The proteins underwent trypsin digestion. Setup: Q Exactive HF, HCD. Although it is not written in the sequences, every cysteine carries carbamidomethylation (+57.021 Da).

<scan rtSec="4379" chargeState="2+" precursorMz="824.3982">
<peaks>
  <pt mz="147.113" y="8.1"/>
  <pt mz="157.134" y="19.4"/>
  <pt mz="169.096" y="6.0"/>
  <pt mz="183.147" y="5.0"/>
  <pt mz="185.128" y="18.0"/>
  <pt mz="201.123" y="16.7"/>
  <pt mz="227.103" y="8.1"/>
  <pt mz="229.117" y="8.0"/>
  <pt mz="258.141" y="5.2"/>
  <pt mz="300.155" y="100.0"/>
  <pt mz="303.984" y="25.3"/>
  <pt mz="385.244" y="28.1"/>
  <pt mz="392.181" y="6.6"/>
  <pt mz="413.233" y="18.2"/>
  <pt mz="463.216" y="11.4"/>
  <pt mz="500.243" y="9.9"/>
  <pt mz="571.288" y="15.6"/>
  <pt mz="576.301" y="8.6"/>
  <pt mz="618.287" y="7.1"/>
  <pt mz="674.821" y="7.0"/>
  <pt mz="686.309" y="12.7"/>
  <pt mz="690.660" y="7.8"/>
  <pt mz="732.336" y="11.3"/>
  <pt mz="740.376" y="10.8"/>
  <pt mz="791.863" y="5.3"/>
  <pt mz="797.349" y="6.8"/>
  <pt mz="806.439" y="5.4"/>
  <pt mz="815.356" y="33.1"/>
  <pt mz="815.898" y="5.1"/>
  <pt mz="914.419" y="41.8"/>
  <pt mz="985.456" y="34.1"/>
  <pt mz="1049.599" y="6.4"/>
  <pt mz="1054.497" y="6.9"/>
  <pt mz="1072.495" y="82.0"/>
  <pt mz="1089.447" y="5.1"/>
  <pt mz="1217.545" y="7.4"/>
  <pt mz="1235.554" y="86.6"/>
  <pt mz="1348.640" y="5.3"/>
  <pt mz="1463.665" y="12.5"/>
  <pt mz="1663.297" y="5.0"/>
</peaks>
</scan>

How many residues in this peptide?
15 amino acid residues.

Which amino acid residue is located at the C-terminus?
Lysine (K)

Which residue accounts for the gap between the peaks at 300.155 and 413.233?
A gap of 113.078 fits leucine or isoleucine (L/I), residue mass 113.084.

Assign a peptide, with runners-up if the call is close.
ALDIYSAVEDASHEK (0.99)

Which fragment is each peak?
300.155 b3, 1235.554 y11, 1072.495 y10, 914.419 y8, 985.456 y9, 815.356 y7, 385.244 a4, 157.134 a2, 413.233 b4, 185.128 b2, 201.123 int LD-CO, 571.288 y5, 686.309 y6, 1463.665 y13, 732.336 y13(2+), 500.243 y4, 576.301 b5, 147.113 y1, 229.117 int LD, 618.287 y11(2+), 674.821 y12(2+), 797.349 y7-H2O, 392.181 int DIY, 1348.640 y12, 258.141 y2-H2O